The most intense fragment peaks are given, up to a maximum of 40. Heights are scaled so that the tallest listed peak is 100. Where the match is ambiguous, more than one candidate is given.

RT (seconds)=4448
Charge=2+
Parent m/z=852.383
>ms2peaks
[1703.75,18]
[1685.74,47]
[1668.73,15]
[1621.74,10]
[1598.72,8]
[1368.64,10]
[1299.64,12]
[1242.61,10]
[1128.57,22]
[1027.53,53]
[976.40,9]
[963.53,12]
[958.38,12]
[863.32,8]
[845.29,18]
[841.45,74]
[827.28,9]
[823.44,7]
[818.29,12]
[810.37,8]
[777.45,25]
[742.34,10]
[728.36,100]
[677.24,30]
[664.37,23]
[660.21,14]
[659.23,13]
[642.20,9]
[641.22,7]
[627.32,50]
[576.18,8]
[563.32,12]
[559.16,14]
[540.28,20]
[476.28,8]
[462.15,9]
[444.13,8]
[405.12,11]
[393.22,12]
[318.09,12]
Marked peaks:
393.22 → y(3) +VM(+15.99)K
540.28 → y(4) +F
627.32 → y(5) +S
728.36 → y(6) +T
841.45 → y(7) +L
1027.53 → y(8) +W
1128.57 → y(9) +T
1242.61 → y(10) +N
1299.64 → y(11) +G
318.09 → b(3) +SDD
405.12 → b(4) +S
462.15 → b(5) +G
576.18 → b(6) +N
677.24 → b(7) +T
863.32 → b(8) +W
976.40 → b(9) +L
476.28 → y(4)-CH4SO
563.32 → y(5)-CH4SO
664.37 → y(6)-CH4SO
777.45 → y(7)-CH4SO
823.44 → y(7)-H2O
963.53 → y(8)-CH4SO
742.34 → y(13)-H2O(2+)
1598.72 → y(14)-H2O
444.13 → b(5)-H2O
559.16 → b(6)-NH3
659.23 → b(7)-H2O
660.21 → b(7)-NH3
958.38 → b(9)-H2O
1703.75 → p
Assignment: SDDSGNTWLTSFVM(+15.99)K
Estimated confidence: 99%
Other possibilities: none
Modifications: oxidation on M14 | Explained intensity: 81% | Backbone bonds with an ion: 10 of 14 | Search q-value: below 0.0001 | Neutral mass: 1702.751 Da

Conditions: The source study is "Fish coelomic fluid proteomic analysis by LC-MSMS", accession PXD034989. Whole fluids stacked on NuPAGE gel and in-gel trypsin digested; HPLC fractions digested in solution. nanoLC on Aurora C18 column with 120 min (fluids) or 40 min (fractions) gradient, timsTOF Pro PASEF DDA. The protease here was trypsin. Tandem mass spectra were obtained on timsTOF Pro.